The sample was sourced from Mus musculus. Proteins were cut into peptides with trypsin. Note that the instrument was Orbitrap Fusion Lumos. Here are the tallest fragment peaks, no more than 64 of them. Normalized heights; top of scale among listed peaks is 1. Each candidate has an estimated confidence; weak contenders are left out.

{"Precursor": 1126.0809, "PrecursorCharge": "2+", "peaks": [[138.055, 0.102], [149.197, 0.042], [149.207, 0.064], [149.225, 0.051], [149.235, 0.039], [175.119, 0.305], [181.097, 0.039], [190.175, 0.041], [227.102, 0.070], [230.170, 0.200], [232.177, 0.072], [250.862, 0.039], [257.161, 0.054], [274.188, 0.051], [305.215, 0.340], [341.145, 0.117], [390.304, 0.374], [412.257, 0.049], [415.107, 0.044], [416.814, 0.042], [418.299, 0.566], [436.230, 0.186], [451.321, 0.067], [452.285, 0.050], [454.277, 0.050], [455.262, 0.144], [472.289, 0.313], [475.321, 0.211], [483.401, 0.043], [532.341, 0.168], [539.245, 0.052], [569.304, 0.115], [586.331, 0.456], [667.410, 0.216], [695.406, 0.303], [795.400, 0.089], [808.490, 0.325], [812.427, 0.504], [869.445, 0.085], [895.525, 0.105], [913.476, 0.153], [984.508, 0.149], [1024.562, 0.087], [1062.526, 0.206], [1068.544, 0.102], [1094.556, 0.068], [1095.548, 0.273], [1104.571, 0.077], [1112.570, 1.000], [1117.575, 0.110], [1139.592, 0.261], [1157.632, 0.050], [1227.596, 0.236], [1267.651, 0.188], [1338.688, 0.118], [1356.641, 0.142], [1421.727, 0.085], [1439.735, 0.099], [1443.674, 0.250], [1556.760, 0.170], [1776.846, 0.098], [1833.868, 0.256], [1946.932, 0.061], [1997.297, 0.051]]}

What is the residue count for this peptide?
18 residues in total.

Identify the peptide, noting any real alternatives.
(tmtpro)-LGGYLSEDQATPENPTVR, confident, 99%

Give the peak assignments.
1112.570  y10+
418.299  b1+
812.427  y7+
586.331  y5+
390.304  a1+
305.215  tag ion
808.490  b5+
472.289  y4+
175.119  y1+
695.406  b4+
1095.548  y10-NH3+
1139.592  b8+
1833.868  y17+
1443.674  y13+
1227.596  y11+
667.410  a4+
475.321  b2+
1267.651  b9+
1556.760  y14+
532.341  b3+
913.476  y8+
984.508  y9+
455.262  y4-NH3+
1356.641  y12+
1338.688  b10+
341.145  PEN internal
569.304  y5-NH3+
1117.575  prec-NH3++
895.525  b6+
1439.735  b11+
1776.846  y16+
795.400  y7-NH3+
1024.562  b7+
1421.727  b11-H2O+
227.102  PE internal
1094.556  y10-H2O+
257.161  y2-NH3+
539.245  PENPT internal
274.188  y2+
454.277  y4-H2O+